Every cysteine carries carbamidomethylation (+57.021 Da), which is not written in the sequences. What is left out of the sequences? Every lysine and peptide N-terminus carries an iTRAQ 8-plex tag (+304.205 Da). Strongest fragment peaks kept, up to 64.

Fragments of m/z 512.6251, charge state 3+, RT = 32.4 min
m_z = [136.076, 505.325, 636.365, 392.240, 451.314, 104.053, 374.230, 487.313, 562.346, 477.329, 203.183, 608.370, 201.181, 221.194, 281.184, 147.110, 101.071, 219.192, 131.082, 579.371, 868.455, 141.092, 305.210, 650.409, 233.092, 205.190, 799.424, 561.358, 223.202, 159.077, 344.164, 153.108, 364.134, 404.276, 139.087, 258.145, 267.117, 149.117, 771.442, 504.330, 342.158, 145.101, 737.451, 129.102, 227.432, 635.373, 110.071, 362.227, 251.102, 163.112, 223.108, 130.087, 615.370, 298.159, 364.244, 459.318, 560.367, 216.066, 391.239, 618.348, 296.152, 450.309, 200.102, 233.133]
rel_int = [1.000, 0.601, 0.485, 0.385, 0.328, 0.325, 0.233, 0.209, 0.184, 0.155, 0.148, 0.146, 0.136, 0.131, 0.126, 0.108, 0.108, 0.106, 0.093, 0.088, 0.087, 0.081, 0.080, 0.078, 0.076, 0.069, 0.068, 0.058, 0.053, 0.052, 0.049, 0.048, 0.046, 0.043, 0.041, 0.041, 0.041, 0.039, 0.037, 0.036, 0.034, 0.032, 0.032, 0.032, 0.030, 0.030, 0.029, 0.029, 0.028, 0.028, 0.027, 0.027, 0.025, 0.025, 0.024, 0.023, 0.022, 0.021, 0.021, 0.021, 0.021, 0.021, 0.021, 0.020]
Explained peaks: y(1) +K = 451.314 | y(2) +Q = 579.371 | y(3) +A = 650.409 | b(1) +S = 392.240 | b(2) +L = 505.325 | b(3) +M = 636.365 | b(4) +Y = 799.424 | y(2)-H2O = 561.358 | y(2)-NH3 = 562.346 | b(2)-H2O = 487.313 | b(3)-H2O = 618.348 | b(5)-H2O = 868.455 | a(1) = 364.244 | a(2) = 477.329 | a(3) = 608.370 | internal SA-CO = 131.082 | internal SA = 159.077 | internal AQ = 200.102 | internal YS-CO = 223.108 | internal YS = 251.102 | imm(Q) = 101.071 | imm(M) = 104.053 | imm(Y) = 136.076 | cleaved tag = 305.210
Peptide: SLMYSAQK
Confidence in the match: 99%
PTMs: only the fixed ones | Theoretical neutral mass: 1534.8639 Da | Precursor mass error: -6.8 ppm | Share of listed intensity explained: 68% | Observed mass: 1534.853 Da

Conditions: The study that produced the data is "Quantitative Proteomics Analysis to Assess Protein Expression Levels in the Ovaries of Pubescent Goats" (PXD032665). Sample source (organism): Capra hircus. The sample: strain: Anhui white goat; material: ovary; itraq mix: prepubertal and pubertal ovaries. Proteins were subjected to digestion with trypsin. Mass spectrometer: Q Exactive HF.